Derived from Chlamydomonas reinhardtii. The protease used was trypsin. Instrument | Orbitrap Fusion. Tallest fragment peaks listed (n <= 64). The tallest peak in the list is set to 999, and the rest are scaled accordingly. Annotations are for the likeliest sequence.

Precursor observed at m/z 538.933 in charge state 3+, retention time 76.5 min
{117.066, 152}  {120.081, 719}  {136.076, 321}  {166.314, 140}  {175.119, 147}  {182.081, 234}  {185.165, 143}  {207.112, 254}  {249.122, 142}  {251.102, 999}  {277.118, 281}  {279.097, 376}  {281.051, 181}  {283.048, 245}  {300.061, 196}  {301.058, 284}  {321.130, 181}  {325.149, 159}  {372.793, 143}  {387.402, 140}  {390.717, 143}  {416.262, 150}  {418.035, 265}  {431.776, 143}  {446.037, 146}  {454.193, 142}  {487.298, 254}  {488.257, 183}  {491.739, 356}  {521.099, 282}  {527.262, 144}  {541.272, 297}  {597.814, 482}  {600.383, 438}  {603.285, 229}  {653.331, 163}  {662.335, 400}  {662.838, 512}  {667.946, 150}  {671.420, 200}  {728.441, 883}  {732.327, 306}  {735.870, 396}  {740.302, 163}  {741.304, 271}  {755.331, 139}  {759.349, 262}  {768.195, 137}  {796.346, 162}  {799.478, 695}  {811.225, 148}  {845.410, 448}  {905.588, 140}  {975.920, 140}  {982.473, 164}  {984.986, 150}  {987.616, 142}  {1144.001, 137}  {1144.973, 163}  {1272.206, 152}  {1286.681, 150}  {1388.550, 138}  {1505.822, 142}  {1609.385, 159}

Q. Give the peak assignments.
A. {"y1 +R": 175.119, "y5": 488.257, "y6 +D": 603.285, "y7 +E": 732.327, "y8 +I": 845.410, "y9 +H": 982.473, "y9 2+": 491.739, "y10 2+ +V": 541.272, "y11 2+ +I": 597.814, "y12 2+ +E": 662.335, "y13 2+ +F": 735.870, "y12-H2O 2+": 653.331, "a2": 117.066, "imm F": 120.081, "y12 2+ iso1": 662.838}

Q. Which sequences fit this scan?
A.
- GSFEIVHIEDAAGNR: 99%
Likely also present: DYAGALAQLR/2 at m/z 539.29, with b2 279.097, y3 416.262, y4 487.298, y5 600.383, y6 671.420, y7 728.441, y8 799.478